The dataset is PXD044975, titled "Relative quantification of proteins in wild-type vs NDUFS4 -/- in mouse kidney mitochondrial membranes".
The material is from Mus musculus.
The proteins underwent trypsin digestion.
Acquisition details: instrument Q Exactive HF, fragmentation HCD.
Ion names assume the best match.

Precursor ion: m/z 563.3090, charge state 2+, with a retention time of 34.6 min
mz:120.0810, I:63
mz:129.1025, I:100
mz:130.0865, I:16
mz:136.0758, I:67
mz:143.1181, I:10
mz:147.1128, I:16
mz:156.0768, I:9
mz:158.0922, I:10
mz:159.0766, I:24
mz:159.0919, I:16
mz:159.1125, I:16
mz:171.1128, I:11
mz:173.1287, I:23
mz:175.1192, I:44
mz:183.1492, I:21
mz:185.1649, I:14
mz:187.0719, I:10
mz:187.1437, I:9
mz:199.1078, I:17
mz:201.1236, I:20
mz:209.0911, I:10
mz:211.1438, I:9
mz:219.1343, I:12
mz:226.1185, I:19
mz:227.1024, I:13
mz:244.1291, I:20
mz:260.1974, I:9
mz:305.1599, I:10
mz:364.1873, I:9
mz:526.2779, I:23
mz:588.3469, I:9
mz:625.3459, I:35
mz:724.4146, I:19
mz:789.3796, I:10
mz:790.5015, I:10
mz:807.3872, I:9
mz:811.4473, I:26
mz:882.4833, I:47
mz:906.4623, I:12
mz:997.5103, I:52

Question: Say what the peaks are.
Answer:
imm. F 120.0810
y9+ 997.5103
y8+ 882.4833
y1+ 175.1192
y5+ 625.3459
y7+ 811.4473
int(AS) 159.0766
y4+ 526.2779
b2+ 244.1291
b2-H2O+ 226.1185
y6+ 724.4146
b2-NH3+ 227.1024
y2-NH3+ 305.1599
int(DA) 187.0719
y1-NH3+ 158.0922

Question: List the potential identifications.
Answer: {"KDASVVGFFR": 0.99}

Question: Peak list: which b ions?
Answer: b2.

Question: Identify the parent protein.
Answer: Protein disulfide-isomerase A3 (Pdia3, P27773), residues 152 to 161.